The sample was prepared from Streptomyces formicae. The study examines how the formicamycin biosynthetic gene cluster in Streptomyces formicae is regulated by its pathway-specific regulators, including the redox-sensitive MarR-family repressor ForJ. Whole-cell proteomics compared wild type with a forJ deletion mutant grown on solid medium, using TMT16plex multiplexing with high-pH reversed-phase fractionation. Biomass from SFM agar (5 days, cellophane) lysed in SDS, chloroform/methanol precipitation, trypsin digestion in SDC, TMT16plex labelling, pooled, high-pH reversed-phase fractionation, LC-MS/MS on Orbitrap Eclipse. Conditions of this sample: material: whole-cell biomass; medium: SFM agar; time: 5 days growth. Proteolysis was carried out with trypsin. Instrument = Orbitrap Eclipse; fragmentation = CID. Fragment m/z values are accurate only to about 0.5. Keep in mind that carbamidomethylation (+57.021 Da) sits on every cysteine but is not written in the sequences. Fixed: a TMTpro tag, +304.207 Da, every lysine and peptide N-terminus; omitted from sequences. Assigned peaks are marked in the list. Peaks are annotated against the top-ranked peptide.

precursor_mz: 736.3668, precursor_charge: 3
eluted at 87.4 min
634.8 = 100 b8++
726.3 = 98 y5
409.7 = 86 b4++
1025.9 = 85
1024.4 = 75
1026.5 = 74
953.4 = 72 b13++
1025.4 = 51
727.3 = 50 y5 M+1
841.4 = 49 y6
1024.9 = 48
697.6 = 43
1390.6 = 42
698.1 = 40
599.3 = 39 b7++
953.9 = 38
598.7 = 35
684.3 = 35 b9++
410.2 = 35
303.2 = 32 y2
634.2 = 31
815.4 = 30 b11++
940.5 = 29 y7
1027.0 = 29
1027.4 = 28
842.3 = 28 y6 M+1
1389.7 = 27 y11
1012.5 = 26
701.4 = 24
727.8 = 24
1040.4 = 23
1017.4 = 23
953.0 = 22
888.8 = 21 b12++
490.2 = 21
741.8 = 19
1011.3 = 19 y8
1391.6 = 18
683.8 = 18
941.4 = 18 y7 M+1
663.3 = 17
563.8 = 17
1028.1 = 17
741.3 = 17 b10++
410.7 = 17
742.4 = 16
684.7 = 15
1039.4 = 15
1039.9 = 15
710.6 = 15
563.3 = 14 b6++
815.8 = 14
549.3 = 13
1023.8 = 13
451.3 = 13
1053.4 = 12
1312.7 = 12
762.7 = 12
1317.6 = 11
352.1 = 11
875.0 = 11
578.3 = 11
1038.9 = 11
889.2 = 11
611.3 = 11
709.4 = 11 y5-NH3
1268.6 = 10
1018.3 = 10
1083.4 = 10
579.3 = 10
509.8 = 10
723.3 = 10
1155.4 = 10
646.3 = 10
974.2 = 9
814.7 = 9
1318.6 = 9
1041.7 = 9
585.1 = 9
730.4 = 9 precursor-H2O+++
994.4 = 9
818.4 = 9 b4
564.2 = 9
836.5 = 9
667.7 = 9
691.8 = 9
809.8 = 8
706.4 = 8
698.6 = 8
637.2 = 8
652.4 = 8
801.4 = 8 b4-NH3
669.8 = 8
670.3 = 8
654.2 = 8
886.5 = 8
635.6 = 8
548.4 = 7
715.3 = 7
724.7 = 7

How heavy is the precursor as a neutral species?
2206.079 Da; that is (m/z − 1.00728) times 3.

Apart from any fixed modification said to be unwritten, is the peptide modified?
No, none to report.

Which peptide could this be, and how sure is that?
* RLEDCFAAVDFFEQR (0.99)